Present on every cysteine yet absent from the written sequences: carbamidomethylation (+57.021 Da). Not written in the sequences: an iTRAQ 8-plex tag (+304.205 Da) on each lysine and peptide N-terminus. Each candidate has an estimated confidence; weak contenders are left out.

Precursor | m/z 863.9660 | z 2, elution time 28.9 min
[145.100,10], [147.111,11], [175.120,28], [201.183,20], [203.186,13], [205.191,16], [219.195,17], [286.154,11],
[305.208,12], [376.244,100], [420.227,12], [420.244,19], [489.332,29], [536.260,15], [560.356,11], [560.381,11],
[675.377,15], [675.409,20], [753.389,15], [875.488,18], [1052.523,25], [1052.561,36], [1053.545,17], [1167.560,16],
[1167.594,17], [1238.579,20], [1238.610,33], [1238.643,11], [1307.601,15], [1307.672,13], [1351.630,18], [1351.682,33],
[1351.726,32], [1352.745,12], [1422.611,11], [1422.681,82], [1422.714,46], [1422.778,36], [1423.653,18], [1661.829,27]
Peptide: ALADAEVSYTVQR
Chance of being right: 99%
Other possibilities: none close
Mods: only the fixed ones; Calculated mass: 1725.9204 Da; Matched intensity: 38%; Cleavages seen: 7 of 12; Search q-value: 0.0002; From protein: Thimet oligopeptidase (THOP1, A0ABI7YAK7); Measured neutral mass: 1725.917 Da; Order not fixed by the main ion series: A5-E6, S8-Q12
Annotation:
175.120 y_1 +R
753.389 y_6
1052.523 y_9 +AEV
1167.560 y_10 +D
1238.610 y_11 +A
1351.682 y_12 +L
376.244 b_1 +A
489.332 b_2 +L
560.381 b_3 +A
675.409 b_4 +D
875.488 b_6 +AE
286.154 y_2-NH3
1307.672 b_10-H2O

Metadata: Source organism: Felis catus. Sample details: time: 7 days post-infection. Digested with trypsin. Measurements were performed with TripleTOF 5600 as the instrument.